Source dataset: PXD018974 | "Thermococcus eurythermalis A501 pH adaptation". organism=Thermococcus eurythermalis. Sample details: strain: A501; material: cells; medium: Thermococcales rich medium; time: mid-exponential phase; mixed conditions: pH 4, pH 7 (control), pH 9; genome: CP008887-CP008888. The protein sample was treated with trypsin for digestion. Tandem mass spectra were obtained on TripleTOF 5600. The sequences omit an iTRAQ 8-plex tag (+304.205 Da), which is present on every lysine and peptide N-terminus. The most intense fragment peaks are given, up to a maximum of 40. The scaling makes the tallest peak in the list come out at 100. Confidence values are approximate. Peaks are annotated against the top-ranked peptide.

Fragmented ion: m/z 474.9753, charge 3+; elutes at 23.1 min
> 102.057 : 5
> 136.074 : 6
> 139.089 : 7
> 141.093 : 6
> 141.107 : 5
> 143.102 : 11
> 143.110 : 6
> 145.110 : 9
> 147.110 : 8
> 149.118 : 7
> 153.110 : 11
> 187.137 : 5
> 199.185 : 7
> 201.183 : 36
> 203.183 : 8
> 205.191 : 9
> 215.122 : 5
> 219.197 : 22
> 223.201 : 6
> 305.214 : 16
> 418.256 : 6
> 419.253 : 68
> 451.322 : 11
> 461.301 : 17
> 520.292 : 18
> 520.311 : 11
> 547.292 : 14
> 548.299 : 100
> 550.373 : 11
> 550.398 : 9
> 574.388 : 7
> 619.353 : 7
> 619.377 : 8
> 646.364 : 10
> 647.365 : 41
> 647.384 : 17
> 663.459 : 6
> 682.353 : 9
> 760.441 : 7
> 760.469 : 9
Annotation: y2 at 550.398 | y3 at 663.459 | b1 at 419.253 | b2 at 548.299 | b3 at 647.365 | b4 at 760.441 | a2 at 520.311 | a3 at 619.377 | E immonium at 102.057 | intact tag at 305.214
Shortlist:
1. NEVIIKV, probability 0.99
Calculated monoisotopic mass: 1421.9067 Da
Matched intensity: 47%
From protein: Na+dependent transporter (TEU_05660, A0A097QTR4)
Measured neutral mass: 1421.904 Da